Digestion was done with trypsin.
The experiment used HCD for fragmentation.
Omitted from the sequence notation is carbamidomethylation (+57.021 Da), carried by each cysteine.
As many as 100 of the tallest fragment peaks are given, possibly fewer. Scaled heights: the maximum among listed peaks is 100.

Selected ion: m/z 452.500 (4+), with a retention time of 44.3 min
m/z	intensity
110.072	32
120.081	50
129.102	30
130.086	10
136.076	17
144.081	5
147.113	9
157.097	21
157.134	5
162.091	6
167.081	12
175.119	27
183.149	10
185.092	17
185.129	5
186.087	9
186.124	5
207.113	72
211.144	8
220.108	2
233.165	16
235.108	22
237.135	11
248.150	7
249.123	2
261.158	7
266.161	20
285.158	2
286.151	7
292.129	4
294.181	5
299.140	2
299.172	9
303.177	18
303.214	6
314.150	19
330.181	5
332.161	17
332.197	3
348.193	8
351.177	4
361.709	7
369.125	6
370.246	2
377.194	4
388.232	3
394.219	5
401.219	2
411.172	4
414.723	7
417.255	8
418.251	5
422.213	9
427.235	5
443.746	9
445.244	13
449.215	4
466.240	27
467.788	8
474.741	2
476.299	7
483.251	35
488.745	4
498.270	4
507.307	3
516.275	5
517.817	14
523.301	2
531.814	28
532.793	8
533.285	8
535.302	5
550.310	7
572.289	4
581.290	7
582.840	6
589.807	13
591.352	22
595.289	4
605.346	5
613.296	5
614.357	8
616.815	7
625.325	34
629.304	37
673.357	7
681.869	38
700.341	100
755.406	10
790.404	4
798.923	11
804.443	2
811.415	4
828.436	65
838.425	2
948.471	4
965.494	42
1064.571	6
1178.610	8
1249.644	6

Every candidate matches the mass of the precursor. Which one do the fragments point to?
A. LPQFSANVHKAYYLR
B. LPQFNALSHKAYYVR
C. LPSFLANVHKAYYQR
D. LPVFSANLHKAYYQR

C, that is, LPSFLANVHKAYYQR. Match counts for b and y ions: 3 for A, 3 for B, 19 for C and 11 for D.

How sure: 90%
Peak identities: 175.119: y1 +R | 303.177: y2 +Q | 466.240: y3 +Y | 629.304: y4 +Y | 700.341: y5 +A | 828.436: y6 +K | 414.723: y6++ | 965.494: y7 +H | 483.251: y7++ | 1064.571: y8 +V | 1178.610: y9 +N | 589.807: y9++ | 1249.644: y10 +A | 625.325: y10++ | 681.869: y11++ +L | 755.406: y12++ +F | 798.923: y13++ +S | 211.144: b2 +LP | 445.244: b4 +SF | 286.151: y2-NH3 | 449.215: y3-NH3 | 811.415: y6-NH3 | 948.471: y7-NH3 | 474.741: y7-NH3++ | 581.290: y9-NH3++ | 616.815: y10-NH3++ | 673.357: y11-NH3++ | 790.404: y13-NH3++ | 427.235: b4-H2O | 183.149: a2 | 157.097: int. PS-CO | 157.134: int. LA-CO | 167.081: int. PS-H2O | 185.092: int. PS | 185.129: int. LA | 186.087: int. AN | 207.113: int. SF-CO | 233.165: int. FL-CO | 235.108: int. SF | 237.135: int. VH | 261.158: int. FL | 266.161: int. HK | 285.158: int. ANV | 292.129: int. YQ | 299.172: int. LAN | 314.150: int. PSF-H2O | 330.181: int. SFL-H2O | 332.161: int. PSF | 332.197: int. FLA | 348.193: int. SFL | 351.177: int. NVH | 422.213: int. ANVH | 110.072: immonium H | 120.081: immonium F | 136.076: immonium Y